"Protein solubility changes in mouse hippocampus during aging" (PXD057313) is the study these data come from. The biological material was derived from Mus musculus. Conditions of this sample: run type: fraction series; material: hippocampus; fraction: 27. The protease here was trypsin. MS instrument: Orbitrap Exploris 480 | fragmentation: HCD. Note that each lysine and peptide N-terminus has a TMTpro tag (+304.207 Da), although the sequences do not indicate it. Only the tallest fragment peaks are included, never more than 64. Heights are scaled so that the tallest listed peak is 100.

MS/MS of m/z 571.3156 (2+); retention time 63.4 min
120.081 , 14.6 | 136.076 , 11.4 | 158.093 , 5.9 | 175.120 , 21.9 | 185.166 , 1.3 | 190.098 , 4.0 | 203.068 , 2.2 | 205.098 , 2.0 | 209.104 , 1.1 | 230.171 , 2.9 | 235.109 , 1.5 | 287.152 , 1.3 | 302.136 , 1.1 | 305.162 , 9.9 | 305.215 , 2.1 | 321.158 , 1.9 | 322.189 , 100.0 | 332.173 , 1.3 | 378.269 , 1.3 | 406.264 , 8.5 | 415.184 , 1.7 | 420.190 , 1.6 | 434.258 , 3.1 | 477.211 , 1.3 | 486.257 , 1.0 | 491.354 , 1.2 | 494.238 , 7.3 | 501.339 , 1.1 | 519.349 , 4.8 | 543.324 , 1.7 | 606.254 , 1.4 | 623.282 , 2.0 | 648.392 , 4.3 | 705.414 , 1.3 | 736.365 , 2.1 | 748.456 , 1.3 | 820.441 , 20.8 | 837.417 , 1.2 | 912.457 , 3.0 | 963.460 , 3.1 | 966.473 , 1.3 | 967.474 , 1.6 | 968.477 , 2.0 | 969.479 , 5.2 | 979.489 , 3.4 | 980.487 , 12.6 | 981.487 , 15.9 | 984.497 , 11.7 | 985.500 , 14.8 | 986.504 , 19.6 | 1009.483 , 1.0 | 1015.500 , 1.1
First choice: TIEGDFR, probability 99%
Error: +5.8 ppm; Matched intensity: 61%; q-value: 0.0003; Protein's organism: Mus musculus; Order not fixed by the main ion series: none
Explained peaks:
- imm F, 120.081
- y_1-NH3, 158.093
- y_1, 175.120
- y_2-NH3, 305.162
- intact tag, 305.215
- y_2, 322.189
- a_1, 378.269
- b_1, 406.264
- internal IEGD, 415.184
- y_3-NH3, 420.190
- y_4-NH3, 477.211
- a_2, 491.354
- y_4, 494.238
- b_2-H2O, 501.339
- b_2, 519.349
- y_5-NH3, 606.254
- y_5, 623.282
- b_3, 648.392
- b_4, 705.414
- y_6, 736.365
- b_5, 820.441